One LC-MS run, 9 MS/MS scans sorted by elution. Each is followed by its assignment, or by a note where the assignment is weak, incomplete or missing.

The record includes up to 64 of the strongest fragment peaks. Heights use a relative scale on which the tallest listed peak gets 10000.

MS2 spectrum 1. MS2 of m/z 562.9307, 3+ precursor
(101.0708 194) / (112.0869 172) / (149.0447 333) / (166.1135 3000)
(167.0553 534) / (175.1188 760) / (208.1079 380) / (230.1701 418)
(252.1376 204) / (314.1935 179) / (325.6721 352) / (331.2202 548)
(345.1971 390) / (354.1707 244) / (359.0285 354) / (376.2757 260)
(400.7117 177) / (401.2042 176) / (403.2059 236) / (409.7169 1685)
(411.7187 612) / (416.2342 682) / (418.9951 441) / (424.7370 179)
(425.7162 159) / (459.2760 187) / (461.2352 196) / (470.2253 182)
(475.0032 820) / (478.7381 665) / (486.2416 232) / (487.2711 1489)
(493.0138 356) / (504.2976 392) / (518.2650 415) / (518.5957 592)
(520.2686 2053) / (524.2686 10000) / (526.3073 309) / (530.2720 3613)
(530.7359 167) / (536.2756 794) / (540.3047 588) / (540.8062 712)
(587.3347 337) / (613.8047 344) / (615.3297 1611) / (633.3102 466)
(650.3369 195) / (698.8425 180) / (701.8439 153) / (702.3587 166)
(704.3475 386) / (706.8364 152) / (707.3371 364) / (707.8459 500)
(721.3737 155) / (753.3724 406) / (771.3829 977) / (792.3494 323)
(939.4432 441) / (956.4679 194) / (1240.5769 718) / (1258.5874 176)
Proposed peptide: [+229.1629]-DAAQSS[+79.9663]PAFGDRR, 0.98
Assigned peaks: 101.0708 [Imm-Q], 112.0869 [Imm-R-NH3], 166.1135 [y2++], 175.1188 [y1+], 230.1701 [tag ion], 252.1376 [y4++], 314.1935 [y2-NH3+], 325.6721 [y5++], 331.2202 [y2+], 345.1971 [b1+], 400.7117 [y7-H2O++], 401.2042 [y7-NH3++], 409.7169 [y7++], 416.2342 [b2+], 459.2760 [a3+], 486.2416 [y4-NH3+], 487.2711 [b3+], 530.2720 [precursor-H3PO4+++], 587.3347 [a4+], 615.3297 [b4+], 633.3102 [y5-NH3+], 650.3369 [y5+], 702.3587 [b5+], 704.3475 [y6-NH3+], 707.8459 [b12-H3PO4++], 721.3737 [y6+], 771.3829 [b6-H3PO4+], 1258.5874 [b11-H3PO4+]

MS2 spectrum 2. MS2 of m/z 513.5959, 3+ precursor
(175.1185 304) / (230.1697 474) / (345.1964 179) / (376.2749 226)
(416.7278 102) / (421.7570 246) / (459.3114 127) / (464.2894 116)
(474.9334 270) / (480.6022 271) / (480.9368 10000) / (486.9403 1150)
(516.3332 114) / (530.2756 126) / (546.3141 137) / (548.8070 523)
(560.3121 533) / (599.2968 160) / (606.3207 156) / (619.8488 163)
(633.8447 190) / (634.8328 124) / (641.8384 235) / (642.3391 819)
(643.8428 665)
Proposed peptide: [+229.1629]-DGQS[+79.9663]YK[+229.1629]FR, 0.99
Assigned peaks: 175.1185 [y1+], 230.1697 [tag ion], 345.1964 [b1+], 421.7570 [y4++], 480.9368 [precursor-H3PO4+++], 530.2756 [b3+], 548.8070 [y7-H3PO4++], 560.3121 [b6-H3PO4++], 599.2968 [b4-H3PO4+], 633.8447 [b7-H3PO4++]

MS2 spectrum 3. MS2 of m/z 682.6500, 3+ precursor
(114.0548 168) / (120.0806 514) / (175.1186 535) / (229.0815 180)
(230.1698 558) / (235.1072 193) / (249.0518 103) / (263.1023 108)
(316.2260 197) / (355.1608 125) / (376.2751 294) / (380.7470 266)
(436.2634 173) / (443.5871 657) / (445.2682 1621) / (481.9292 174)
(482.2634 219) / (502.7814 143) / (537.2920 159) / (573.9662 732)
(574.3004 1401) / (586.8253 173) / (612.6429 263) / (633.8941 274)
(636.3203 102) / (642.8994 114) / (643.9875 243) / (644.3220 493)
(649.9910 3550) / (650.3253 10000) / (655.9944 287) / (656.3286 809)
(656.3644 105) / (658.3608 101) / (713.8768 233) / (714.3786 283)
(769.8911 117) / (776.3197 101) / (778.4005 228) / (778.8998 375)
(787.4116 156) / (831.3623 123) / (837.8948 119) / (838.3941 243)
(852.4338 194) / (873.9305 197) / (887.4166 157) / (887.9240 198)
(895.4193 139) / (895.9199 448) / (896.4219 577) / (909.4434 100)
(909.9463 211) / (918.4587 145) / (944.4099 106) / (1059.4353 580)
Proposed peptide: [+42.0106]-ADFEDRVS[+79.9663]DEEK[+229.1629]VR, 0.99
Assigned peaks: 114.0548 [b1+], 120.0806 [Imm-F], 175.1186 [y1+], 229.0815 [b2+], 230.1698 [tag ion], 316.2260 [y3++], 380.7470 [y4++], 436.2634 [y5-H2O++], 445.2682 [y5++], 502.7814 [y6++], 537.2920 [y7-H3PO4++], 586.8253 [y8-H3PO4++], 649.9910 [precursor-H3PO4+++], 776.3197 [b6+], 837.8948 [b12-H3PO4++], 944.4099 [b8-H3PO4+], 1059.4353 [b9-H3PO4+]

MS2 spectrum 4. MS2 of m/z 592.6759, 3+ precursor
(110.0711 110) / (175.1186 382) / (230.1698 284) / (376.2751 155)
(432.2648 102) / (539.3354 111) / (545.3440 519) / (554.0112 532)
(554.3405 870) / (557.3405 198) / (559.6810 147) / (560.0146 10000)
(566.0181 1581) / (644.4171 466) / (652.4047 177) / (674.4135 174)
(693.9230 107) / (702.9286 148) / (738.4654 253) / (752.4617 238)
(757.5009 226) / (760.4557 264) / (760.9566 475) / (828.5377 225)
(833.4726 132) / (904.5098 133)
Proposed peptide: [+229.1629]-TTIVIAHRLS[+79.9663]TVR, 0.90 / [+229.1629]-TTIVIAHRLST[+79.9663]VR, 0.05
Assigned peaks for the first candidate: 110.0711 [Imm-H], 175.1186 [y1+], 230.1698 [tag ion], 432.2648 [b2+], 545.3440 [b3+], 557.3405 [y5-H3PO4+], 560.0146 [precursor-H3PO4+++], 644.4171 [b4+], 652.4047 [b10-H3PO4++], 674.4135 [y12-H3PO4++], 702.9286 [b11-H3PO4++], 752.4617 [b12-H3PO4++], 757.5009 [b5+], 828.5377 [b6+]

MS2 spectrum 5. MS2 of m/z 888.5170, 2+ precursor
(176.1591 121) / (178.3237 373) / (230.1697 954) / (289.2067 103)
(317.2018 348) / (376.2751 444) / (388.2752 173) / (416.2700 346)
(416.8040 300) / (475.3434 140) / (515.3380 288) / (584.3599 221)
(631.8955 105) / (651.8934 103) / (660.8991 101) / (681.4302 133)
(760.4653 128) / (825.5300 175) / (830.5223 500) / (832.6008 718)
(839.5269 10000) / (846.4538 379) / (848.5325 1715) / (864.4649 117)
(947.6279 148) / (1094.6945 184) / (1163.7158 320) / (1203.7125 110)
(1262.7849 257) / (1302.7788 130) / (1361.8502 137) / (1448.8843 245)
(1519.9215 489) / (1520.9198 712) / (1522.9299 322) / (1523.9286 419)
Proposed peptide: [+229.1629]-SVVS[+79.9663]FDK[+229.1629]VK[+229.1629], 0.99
Assigned peaks: 230.1697 [tag ion], 289.2067 [a1+], 317.2018 [b1+], 376.2751 [y1+], 388.2752 [a2+], 416.2700 [b2+], 475.3434 [y2+], 515.3380 [b3+], 584.3599 [b4-H3PO4+], 631.8955 [y7-H3PO4++], 651.8934 [b8-H3PO4++], 681.4302 [y8-H3PO4++], 832.6008 [y3+], 839.5269 [precursor-H3PO4++], 846.4538 [b6-H3PO4+], 947.6279 [y4+], 1094.6945 [y5+], 1163.7158 [y6-H3PO4+], 1203.7125 [b7-H3PO4+], 1262.7849 [y7-H3PO4+], 1302.7788 [b8-H3PO4+], 1361.8502 [y8-H3PO4+]

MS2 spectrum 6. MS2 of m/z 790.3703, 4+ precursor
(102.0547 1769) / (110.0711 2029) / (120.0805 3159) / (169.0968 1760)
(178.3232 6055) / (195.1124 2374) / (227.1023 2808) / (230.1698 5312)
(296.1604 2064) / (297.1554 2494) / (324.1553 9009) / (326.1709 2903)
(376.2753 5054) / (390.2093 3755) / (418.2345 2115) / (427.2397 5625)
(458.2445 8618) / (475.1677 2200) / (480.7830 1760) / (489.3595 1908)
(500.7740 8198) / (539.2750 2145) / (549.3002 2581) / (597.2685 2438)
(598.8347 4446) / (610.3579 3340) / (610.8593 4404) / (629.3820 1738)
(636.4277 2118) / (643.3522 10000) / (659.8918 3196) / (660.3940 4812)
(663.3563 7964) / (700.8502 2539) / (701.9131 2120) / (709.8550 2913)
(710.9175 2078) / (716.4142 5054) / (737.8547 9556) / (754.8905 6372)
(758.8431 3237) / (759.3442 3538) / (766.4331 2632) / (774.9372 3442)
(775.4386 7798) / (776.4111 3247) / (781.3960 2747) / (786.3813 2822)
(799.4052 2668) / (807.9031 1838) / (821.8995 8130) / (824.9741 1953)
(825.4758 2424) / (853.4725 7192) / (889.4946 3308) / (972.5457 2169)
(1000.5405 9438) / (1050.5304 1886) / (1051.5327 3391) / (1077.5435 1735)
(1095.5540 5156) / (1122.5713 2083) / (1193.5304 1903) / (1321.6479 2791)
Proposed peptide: [+229.1629]-ANTLSHFPVEC[+45.9877]PAPPEPAQSS[+79.9663]PGVSQR, 0.75 / [+229.1629]-ANTLSHFPVEC[+45.9877]PAPPEPAQS[+79.9663]SPGVSQR, 0.25
Assigned peaks for the first candidate: 102.0547 [Imm-E], 110.0711 [Imm-H], 120.0805 [Imm-F], 169.0968 [internal-PA], 195.1124 [internal-PP], 227.1023 [internal-PE], 230.1698 [tag ion], 297.1554 [internal-PAQ], 324.1553 [internal-PPE], 326.1709 [internal-PVE], 390.2093 [y3+], 418.2345 [b6-H2O++], 427.2397 [b6++], 475.1677 [internal-PVEC[+45.9877]], 500.7740 [b7++], 549.3002 [b8++], 597.2685 [y11++], 598.8347 [b9++], 629.3820 [b4+], 643.3522 [y6+], 663.3563 [b10++], 709.8550 [y14-H3PO4++], 716.4142 [b5+], 737.8547 [b11++], 758.8431 [y14++], 759.3442 [y14++ 13C], 786.3813 [b12++], 799.4052 [y8-H3PO4+], 821.8995 [b13++], 825.4758 [a6+], 853.4725 [b6+], 972.5457 [a7+], 1000.5405 [b7+], 1095.5540 [y11-H3PO4+], 1193.5304 [y11+], 1321.6479 [y13-H3PO4+]

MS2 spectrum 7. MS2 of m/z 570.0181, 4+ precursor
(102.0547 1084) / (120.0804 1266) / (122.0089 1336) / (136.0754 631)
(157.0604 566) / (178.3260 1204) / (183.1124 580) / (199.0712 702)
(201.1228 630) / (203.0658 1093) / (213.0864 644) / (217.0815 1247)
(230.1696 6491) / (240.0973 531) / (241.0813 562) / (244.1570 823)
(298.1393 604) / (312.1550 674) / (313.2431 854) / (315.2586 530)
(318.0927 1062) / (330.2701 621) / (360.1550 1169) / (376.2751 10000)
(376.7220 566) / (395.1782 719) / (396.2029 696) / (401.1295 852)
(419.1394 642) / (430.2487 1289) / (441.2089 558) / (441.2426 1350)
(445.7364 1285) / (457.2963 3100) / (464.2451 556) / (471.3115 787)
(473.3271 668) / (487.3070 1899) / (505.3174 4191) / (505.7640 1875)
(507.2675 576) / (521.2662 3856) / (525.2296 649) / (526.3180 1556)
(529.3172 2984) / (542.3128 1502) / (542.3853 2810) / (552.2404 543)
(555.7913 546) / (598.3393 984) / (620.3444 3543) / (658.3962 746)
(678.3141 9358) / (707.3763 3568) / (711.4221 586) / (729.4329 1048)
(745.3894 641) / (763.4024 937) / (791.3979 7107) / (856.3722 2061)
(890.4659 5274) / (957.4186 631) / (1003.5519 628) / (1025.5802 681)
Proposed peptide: [+229.1629]-EAVC[+45.9877]IVLSDDTC[+45.9877]SDEK[+229.1629], 0.99
Assigned peaks: 102.0547 [Imm-E], 183.1124 [internal-LS-H2O], 199.0712 [internal-DT-H2O], 201.1228 [internal-LS], 203.0658 [internal-SD], 217.0815 [internal-DT], 230.1696 [tag ion], 244.1570 [y2-H2O++], 318.0927 [internal-SDD], 376.2751 [y1+], 419.1394 [internal-SDDT], 430.2487 [b2+], 487.3070 [y2-H2O+], 505.3174 [y2+], 529.3172 [b3+], 620.3444 [y3+], 678.3141 [b4+], 707.3763 [y4+], 763.4024 [a5+], 791.3979 [b5+], 856.3722 [y5+], 890.4659 [b6+], 957.4186 [y6+], 1003.5519 [b7+]

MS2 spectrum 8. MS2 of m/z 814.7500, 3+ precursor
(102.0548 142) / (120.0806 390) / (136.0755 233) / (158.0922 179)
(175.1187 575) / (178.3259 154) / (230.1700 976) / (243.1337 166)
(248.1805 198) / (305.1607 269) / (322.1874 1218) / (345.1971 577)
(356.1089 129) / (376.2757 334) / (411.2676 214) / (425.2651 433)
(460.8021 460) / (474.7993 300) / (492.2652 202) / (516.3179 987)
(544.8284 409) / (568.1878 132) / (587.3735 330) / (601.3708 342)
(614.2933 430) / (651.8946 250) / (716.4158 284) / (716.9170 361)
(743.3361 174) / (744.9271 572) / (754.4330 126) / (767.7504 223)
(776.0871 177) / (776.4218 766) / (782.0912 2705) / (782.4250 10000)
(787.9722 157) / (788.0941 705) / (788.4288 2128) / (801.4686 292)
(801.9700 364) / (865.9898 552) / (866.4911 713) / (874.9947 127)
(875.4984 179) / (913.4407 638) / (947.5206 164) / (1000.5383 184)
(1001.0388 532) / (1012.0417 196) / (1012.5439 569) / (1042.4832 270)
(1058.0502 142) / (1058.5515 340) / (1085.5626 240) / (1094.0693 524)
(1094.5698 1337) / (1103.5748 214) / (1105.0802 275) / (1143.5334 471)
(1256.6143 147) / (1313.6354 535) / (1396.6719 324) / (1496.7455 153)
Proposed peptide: [+229.1629]-DFK[+229.1629]VT[+79.9663]GLTEGLEYEFR, 0.99
Assigned peaks: 102.0548 [Imm-E], 120.0806 [Imm-F], 136.0755 [Imm-Y], 158.0922 [y1-NH3+], 175.1187 [y1+], 230.1700 [tag ion], 305.1607 [y2-NH3+], 322.1874 [y2+], 345.1971 [b1+], 425.2651 [b3++], 474.7993 [b4++], 492.2652 [b2+], 516.3179 [b5-H3PO4++], 544.8284 [b6-H3PO4++], 601.3708 [b7-H3PO4++], 614.2933 [y4+], 651.8946 [b8-H3PO4++], 716.4158 [b9-H3PO4++], 716.9170 [b9-H3PO4++ 13C], 743.3361 [y5+], 744.9271 [b10-H3PO4++], 782.0912 [precursor-H3PO4+++], 801.4686 [b11-H3PO4++], 801.9700 [b11-H3PO4++ 13C], 865.9898 [b12-H3PO4++], 866.4911 [b12-H3PO4++ 13C], 913.4407 [y7+], 947.5206 [b13-H3PO4++], 1000.5383 [y15-H3PO4++], 1012.0417 [b14-H3PO4++], 1042.4832 [y8+], 1143.5334 [y9+], 1256.6143 [y10+], 1313.6354 [y11+], 1396.6719 [y12-H3PO4+]

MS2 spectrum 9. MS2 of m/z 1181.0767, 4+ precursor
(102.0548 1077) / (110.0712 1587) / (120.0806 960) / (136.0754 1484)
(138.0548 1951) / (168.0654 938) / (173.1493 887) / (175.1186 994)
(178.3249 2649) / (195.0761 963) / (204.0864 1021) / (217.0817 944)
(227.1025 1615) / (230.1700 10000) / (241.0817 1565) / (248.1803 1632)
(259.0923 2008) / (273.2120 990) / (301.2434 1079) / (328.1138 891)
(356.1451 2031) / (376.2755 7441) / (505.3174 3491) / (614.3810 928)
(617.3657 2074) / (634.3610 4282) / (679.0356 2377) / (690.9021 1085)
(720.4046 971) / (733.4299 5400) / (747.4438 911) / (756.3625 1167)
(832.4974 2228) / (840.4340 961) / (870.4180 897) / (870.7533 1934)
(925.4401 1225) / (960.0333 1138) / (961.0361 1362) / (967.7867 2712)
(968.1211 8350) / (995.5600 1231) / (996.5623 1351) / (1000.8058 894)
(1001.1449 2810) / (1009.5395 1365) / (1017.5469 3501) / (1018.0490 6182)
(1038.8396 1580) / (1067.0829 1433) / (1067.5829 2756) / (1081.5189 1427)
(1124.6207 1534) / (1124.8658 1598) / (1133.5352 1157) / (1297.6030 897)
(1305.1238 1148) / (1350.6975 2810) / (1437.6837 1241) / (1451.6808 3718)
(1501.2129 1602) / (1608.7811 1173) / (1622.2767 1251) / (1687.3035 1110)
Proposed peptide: [+229.1629]-VSVSVYREEERDEEEAEITEYEVLEEPEEYVVEEK[+229.1629], 0.90
Assigned peaks: 102.0548 [Imm-E], 136.0754 [Imm-Y], 230.1700 [tag ion], 301.2434 [a1+], 356.1451 [internal-EEP], 376.2755 [y1+], 505.3174 [y2+], 634.3610 [y3+], 733.4299 [y4+], 832.4974 [y5+], 870.4180 [b20+++], 870.7533 [b20+++ 13C], 967.7867 [b22+++], 968.1211 [b22+++ 13C], 995.5600 [y6+], 996.5623 [y6+ 13C], 1000.8058 [b23+++], 1001.1449 [b23+++ 13C], 1081.5189 [b25+++], 1133.5352 [b17++], 1305.1238 [b20++], 1350.6975 [y9+], 1608.7811 [y11+]

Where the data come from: Biological source: Mus musculus. Experimental condition: strain: C57BL/6J; material: quadriceps muscle; extract: TiO2 phosphopeptide enrichment (acetyl-lysine flow-through); sex: female; mixed groups: young, aged, aged + Corylin, pooled reference. Digested with trypsin. Source instrument: Orbitrap Fusion Lumos.